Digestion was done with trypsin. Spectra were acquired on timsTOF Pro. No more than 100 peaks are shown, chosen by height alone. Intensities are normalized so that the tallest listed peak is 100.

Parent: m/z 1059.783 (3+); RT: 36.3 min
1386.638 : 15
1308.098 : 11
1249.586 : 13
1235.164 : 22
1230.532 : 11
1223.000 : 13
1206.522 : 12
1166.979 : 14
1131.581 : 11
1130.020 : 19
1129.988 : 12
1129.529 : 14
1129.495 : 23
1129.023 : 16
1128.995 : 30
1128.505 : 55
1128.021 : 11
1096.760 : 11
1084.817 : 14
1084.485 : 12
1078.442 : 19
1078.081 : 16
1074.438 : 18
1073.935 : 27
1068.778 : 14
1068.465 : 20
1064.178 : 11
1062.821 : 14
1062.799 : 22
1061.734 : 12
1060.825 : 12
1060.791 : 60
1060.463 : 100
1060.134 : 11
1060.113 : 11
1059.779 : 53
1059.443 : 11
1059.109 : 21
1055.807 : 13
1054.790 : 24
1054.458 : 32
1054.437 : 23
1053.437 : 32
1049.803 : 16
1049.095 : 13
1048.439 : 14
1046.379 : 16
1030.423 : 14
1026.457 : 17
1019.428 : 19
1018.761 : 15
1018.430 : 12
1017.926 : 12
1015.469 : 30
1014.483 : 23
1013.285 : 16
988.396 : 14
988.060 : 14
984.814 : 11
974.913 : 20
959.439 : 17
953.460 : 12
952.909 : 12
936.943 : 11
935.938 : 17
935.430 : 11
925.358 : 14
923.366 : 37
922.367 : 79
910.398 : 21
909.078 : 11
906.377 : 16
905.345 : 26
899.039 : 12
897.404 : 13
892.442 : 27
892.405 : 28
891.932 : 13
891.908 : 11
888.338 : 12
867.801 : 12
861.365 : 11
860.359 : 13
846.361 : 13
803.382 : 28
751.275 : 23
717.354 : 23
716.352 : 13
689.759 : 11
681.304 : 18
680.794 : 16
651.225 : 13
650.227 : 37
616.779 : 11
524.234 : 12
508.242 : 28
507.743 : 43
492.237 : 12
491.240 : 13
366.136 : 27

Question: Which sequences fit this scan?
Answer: C(cam)C(cam)SLETK(carb)PEC(cam)SPLNVESEPNSPQTQDK [fairly high]

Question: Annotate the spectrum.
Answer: 491.240 (y4), 507.743 (y9^2), 508.242 (y9^2 M+1), 650.227 (b5), 651.225 (b5 M+1), 689.759 (b11-NH3^2), 716.352 (y6), 751.275 (b6), 803.382 (y7), 860.359 (b14^2), 891.932 (y16^2), 905.345 (b7-NH3), 922.367 (b7), 923.366 (b7 M+1), 935.430 (y17^2), 935.938 (y17^2 M+1), 1014.483 (y9), 1015.469 (y18^2), 1017.926 (b17^2), 1018.430 (b17^2 M+1), 1019.428 (b8), 1073.935 (b18-NH3^2), 1074.438 (b18-NH3^2 M+1), 1128.505 (y20^2), 1223.000 (b21-NH3^2), 1230.532 (y11)

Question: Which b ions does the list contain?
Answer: b5, b6, b7, b8, b14 and b17.